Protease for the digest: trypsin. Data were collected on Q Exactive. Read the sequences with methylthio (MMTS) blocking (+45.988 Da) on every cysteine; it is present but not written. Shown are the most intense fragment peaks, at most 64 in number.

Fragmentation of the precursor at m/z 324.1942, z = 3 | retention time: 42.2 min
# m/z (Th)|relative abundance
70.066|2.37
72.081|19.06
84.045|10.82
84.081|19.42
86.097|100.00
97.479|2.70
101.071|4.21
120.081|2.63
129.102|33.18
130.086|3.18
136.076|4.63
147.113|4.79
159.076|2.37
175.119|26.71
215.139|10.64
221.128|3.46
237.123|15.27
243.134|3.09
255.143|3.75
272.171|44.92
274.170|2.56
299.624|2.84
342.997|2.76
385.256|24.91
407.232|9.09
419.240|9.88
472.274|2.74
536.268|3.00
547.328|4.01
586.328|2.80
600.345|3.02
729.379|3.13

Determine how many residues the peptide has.
8 residues in total.

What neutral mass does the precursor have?
The neutral mass is 969.561 Da, from (m/z − 1.00728) × 3.

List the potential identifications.
LKESQLPR
Conf.: 99%

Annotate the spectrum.
175.119  y1
272.171  y2
385.256  y3
600.345  y5
729.379  y6
255.143  y2-NH3
70.066  imm P
84.045  imm E-H2O
84.081  imm K-NH3
86.097  imm L/I
101.071  imm Q